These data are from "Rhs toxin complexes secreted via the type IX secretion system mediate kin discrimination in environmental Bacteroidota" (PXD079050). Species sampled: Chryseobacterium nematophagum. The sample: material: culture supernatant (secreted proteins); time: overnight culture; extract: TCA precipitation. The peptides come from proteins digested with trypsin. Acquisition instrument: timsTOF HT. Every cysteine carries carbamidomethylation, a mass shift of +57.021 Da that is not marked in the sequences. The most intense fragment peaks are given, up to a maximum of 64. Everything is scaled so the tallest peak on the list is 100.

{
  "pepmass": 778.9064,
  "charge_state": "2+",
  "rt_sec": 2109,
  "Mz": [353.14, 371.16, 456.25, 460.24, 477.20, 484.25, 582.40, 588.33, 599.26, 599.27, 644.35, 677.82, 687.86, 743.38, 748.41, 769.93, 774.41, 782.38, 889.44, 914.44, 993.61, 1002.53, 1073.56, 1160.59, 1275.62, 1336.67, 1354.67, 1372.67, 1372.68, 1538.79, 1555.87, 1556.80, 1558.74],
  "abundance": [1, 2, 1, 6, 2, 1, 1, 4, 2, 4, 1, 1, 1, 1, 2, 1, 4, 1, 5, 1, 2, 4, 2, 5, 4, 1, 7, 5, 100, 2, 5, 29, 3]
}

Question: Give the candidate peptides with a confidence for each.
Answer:
1. AIPDSALDWKPSEK 99%

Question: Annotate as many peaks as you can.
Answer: 1372.68 is y12+, 1556.80 is parent+, 1354.67 is y12-H2O+, 460.24 is y4+, 1160.59 is y10+, 889.44 is y7+, 774.41 is y6+, 599.27 is internal PDSALD, 1275.62 is y11+, 588.33 is y5+, 1002.53 is y8+, 371.16 is internal PDSA, 1073.56 is y9+, 484.25 is b5+, 743.38 is y13++